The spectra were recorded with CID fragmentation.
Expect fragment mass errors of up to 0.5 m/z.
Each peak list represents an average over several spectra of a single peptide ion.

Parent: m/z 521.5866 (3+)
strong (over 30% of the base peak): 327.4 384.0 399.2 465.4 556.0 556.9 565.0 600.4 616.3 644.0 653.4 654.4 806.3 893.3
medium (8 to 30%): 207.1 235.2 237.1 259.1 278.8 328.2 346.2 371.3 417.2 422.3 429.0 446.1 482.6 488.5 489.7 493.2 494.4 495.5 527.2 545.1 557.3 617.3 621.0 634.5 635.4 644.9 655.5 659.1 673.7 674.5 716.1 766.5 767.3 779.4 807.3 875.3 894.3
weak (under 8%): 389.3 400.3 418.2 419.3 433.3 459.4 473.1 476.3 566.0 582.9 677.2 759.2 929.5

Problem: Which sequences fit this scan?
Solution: EM[+15.9949]SAQAYLPHMLR
Confidence in the match: 99%
Alternative assignments: none found

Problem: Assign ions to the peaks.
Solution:
259.1 b_2-H2O
278.8 y_4++
327.4 y_5++
346.2 b_3-H2O
384.0 y_6++
399.2 b_7++
417.2 b_4-H2O
418.2 b_4-H2O M+1
419.3 y_3
465.4 y_7++
565.0 y_9++
600.4 y_10++
644.0 y_11++
653.4 y_5
654.4 y_5 M+1
766.5 y_6
929.5 y_7

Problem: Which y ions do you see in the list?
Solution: y3, y4, y5, y6, y7, y9, y10 and y11.

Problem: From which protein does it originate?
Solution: 3-dehydroquinate synthase (aroB, P07639), residues 309 to 321.

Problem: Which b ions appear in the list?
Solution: b7.